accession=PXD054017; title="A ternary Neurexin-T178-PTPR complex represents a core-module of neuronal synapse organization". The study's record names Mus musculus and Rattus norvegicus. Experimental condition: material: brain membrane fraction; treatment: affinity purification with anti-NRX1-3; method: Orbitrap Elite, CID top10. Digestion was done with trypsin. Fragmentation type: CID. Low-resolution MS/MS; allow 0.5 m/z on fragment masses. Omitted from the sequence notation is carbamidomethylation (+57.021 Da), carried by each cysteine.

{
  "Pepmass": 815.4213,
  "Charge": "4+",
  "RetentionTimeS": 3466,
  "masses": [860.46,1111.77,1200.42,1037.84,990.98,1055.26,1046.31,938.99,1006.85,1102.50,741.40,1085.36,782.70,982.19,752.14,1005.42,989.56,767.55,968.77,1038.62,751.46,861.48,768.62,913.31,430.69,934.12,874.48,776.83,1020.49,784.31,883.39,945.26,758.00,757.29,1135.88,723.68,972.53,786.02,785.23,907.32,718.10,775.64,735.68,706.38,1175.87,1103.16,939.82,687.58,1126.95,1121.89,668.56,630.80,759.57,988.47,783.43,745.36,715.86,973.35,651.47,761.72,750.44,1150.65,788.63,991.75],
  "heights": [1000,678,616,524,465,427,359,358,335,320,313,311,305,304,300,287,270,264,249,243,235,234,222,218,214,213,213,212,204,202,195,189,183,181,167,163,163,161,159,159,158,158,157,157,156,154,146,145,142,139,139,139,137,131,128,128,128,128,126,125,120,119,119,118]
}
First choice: KLQNAIVNGVLQNTETTSKETEPDCLEVK
How sure: confident, 99%
Chemical formula: C137H232N38O51S
Monoisotopic mass: 3257.6449 Da
Intensity explained: 40%
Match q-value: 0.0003
Precursor neutral mass: 3257.656 Da
Order not fixed by the main ion series: K1-L2, Q3-I6, N8-V10, T14-T17, S18-E20, P23-K29
Annotation: b6-NH3+ 651.47 | b6+ 668.56 | y19+++ 741.40 | b7+ 767.55 | y7+ 860.46 | y7+ isotope 861.48 | b17++ 913.31 | y16++ 934.12 | y8-NH3+ 972.53 | y8-NH3+ isotope 973.35 | y8+ 989.56 | y17++ 990.98 | y27+++ 1006.85 | y18++ 1055.26 | b20++ 1085.36 | y19++ 1111.77 | b21++ 1135.88 | b22++ 1200.42